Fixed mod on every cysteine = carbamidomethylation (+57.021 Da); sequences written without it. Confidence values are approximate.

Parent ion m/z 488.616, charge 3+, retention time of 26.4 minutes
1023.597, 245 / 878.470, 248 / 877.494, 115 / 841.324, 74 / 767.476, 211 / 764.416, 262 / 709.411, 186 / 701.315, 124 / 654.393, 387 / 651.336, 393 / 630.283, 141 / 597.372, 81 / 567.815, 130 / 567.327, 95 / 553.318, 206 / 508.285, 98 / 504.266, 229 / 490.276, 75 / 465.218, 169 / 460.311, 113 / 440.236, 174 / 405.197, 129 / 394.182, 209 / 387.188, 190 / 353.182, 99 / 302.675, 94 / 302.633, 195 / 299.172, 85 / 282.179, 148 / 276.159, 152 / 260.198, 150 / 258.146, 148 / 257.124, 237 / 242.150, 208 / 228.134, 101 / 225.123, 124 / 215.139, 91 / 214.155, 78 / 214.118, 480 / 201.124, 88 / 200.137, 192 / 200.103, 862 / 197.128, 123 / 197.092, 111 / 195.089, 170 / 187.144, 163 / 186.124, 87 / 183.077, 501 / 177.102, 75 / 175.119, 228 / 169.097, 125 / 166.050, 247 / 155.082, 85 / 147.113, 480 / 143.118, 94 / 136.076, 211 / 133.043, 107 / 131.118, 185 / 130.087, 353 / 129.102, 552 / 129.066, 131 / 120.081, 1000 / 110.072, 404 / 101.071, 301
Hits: {"AQLQGAQLGHSLLK": "very strong"}
PTMs: none | Backbone bonds with an ion: 9 of 13 | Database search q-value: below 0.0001 | Protein match: V type proton ATPase subunit D (EmuJ_000413100, A0A068XXI6) | Protein positions: 20-33 | Organism: Echinococcus multilocularis | Neutral mass: 1462.826 Da | Order not shown by the fragments: A1-Q2, L3-Q4, G5-Q7
What each peak is:
- 101.07: immonium Q
- 110.07: immonium H
- 129.10: y1-18
- 130.09: y1-17
- 147.11: y1
- 183.08: b2-17
- 187.14: y3^2+
- 200.10: b2
- 257.12: int. QGA
- 260.20: y2
- 299.17: int. LQG
- 460.31: y4
- 567.33: y11-18^2+
- 567.82: y11-17^2+
- 597.37: y5
- 654.39: y6
- 767.48: y7
- 1023.60: y10
Probable co-eluting peptide: VNIFVEEK (2+), giving b2 214.12, y3 405.20, y4 504.27, y5 651.34, y6 764.42

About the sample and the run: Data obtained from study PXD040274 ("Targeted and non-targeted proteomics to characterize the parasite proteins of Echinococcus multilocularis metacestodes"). Sample organism: Echinococcus multilocularis. Conditions of this sample: material: metacestode vesicle tissue; method: nanoLC C18, Q Exactive, data-dependent label-free. enzyme=trypsin. The peptide ions were fragmented by HCD.